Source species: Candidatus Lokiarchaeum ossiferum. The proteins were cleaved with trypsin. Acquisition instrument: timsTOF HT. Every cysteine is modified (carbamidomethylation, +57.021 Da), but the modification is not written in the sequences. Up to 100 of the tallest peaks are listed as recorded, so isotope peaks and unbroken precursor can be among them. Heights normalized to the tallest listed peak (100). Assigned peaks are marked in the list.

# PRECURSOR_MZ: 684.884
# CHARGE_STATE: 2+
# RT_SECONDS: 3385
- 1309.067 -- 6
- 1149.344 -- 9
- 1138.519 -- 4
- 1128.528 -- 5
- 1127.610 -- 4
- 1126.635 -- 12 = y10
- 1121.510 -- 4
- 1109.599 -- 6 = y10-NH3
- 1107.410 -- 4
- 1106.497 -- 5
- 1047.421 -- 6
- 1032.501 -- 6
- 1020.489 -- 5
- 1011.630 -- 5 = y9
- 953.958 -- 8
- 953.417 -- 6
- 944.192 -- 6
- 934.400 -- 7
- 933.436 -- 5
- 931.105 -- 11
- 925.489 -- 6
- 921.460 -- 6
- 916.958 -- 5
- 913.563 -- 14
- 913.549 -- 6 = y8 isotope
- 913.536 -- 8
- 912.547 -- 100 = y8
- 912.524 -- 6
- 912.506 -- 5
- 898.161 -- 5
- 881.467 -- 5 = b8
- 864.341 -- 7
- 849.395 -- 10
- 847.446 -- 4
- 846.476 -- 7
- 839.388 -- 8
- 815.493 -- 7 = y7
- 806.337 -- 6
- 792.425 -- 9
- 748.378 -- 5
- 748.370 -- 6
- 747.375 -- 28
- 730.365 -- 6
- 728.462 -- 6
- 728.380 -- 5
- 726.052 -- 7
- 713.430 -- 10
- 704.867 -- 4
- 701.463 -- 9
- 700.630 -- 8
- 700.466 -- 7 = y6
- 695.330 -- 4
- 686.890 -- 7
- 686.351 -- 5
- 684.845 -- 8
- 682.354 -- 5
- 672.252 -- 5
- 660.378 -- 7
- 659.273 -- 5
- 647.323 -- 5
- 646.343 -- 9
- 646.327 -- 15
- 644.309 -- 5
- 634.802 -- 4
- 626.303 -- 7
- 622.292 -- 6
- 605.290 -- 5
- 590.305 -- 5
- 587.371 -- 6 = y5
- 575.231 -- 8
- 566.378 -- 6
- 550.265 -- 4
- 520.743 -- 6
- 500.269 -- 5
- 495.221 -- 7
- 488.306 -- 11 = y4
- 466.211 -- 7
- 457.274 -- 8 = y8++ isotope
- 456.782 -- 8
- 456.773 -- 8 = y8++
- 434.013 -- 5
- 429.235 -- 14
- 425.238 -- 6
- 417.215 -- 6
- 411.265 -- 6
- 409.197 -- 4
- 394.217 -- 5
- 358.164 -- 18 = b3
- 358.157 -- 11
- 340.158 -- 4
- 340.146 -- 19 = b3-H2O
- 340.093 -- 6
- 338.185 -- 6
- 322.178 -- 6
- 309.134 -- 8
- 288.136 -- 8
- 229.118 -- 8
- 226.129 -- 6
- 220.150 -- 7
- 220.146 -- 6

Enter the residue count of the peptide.
12 residues in total.

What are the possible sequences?
* ELDVPDLVVLEK (99%)

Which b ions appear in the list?
b3 and b8.